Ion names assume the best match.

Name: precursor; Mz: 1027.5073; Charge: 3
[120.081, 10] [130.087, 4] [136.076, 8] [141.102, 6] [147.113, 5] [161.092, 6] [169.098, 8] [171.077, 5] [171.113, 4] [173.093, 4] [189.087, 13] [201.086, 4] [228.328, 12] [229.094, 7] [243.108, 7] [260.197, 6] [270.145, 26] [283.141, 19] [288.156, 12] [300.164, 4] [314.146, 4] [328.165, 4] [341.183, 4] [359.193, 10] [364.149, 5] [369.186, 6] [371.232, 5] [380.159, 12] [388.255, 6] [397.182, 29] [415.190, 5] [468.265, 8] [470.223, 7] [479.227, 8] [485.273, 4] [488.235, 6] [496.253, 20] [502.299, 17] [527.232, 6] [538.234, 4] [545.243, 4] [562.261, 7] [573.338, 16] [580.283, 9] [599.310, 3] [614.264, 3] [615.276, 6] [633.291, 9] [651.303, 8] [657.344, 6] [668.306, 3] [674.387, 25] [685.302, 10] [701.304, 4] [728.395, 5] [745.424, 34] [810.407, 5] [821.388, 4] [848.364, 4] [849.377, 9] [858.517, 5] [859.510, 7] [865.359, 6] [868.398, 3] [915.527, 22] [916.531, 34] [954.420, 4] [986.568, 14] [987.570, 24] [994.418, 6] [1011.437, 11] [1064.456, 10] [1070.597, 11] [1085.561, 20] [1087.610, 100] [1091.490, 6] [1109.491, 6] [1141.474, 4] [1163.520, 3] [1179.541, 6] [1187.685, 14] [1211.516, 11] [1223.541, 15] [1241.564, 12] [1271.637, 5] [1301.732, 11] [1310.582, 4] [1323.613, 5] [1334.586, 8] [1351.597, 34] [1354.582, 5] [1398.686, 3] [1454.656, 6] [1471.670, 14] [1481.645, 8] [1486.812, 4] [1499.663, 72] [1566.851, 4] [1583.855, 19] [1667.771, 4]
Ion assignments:
y1: 147.11
y2: 260.20
y3: 388.26
y4: 502.30
y5: 573.34
y6: 674.39
y7: 745.42
y8: 858.52
y9: 915.53
y10: 986.57
y11: 1087.61
b2: 189.09
b3: 288.16
b4: 359.19
b5: 488.24
b6: 651.30
b10: 1109.49
b11: 1223.54
b12: 1351.60
y1-NH3: 130.09
y3-NH3: 371.23
y4-NH3: 485.27
y7-NH3: 728.40
y11-NH3: 1070.60
b2-H2O: 171.08
b3-H2O: 270.15
b4-H2O: 341.18
b5-H2O: 470.22
b6-H2O: 633.29
b9-H2O: 954.42
b10-H2O: 1091.49
b12-NH3: 1334.59
b13-NH3: 1481.65
a2: 161.09
internal PA-CO: 141.10
internal PA: 169.10
internal VA: 171.11
internal TA: 173.09
internal AE: 201.09
internal NN: 229.09
internal NQ: 243.11
internal PAN: 283.14
internal ANQ: 314.15
internal NNV: 328.17
internal AEY: 364.15
internal PANN: 397.18
internal PANNV: 496.25
imm(F): 120.08
imm(Y): 136.08
Proposed peptides:
* TSVAEYYASHNQFPANNVTAGLATANQIK (confidence 99%)
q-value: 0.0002; Protein: PilA2 (pilA2, B6SE74); Protein positions: 52-80; Taxon: Kingella kingae

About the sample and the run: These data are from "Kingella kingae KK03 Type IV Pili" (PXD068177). The sample material stems from Kingella kingae PYKK081. Pili sheared from plate-grown bacteria, ultracentrifuged and ammonium sulfate precipitated; PreOmics iST in-solution LysC/trypsin digestion; nano UPLC on Orbitrap Exploris 480, data-dependent acquisition; MaxQuant search. Sample conditions: strain: KK03; genotype: wild type; material: purified type IV pili; medium: chocolate agar. The sample was digested using trypsin. Instrument for these spectra: Orbitrap Exploris 480.